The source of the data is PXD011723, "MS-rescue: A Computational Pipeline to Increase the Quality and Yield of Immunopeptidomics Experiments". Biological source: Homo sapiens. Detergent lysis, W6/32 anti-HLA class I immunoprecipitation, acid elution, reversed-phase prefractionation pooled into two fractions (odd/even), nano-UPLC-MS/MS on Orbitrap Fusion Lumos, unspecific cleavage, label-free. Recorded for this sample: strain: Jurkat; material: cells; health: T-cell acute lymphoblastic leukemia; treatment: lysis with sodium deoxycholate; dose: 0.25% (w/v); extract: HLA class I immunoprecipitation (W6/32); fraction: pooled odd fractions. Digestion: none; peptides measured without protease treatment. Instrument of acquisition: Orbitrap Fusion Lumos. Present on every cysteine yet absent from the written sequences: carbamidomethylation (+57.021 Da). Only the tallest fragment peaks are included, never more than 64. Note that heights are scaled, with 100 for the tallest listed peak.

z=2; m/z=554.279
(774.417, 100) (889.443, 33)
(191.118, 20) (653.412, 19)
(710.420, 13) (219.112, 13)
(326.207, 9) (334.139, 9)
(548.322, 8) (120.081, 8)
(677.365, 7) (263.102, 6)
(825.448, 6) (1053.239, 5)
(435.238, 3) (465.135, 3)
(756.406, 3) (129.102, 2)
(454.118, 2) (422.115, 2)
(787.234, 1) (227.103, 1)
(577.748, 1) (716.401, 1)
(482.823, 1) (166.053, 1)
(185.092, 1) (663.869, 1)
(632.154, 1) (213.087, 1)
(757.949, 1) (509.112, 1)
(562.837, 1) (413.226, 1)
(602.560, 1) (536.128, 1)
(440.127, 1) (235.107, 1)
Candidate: AFDPELRIM(ox) (confidence 99%)
Share of listed intensity explained: 81% | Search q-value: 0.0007 | Protein match: Lethal(2) giant larvae protein homolog 1 (LLGL1, Q15334) | Position in protein: 41-49 | Species: Homo sapiens | Order not shown by the fragments: A1-F2, R7-I8
Matched peaks: y1 +M(ox) 166.05 | y3 +RI 435.24 | y4 +L 548.32 | y5 +E 677.37 | y6 +P 774.42 | y7 +D 889.44 | b2 +AF 219.11 | b3 +D 334.14 | y6-CH4SO 710.42 | y6-H2O 756.41 | y7-CH4SO 825.45 | a2 191.12 | internal DP-CO 185.09 | internal DP 213.09 | internal PE 227.10 | internal FD-CO 235.11 | internal FD 263.10 | Imm-F 120.08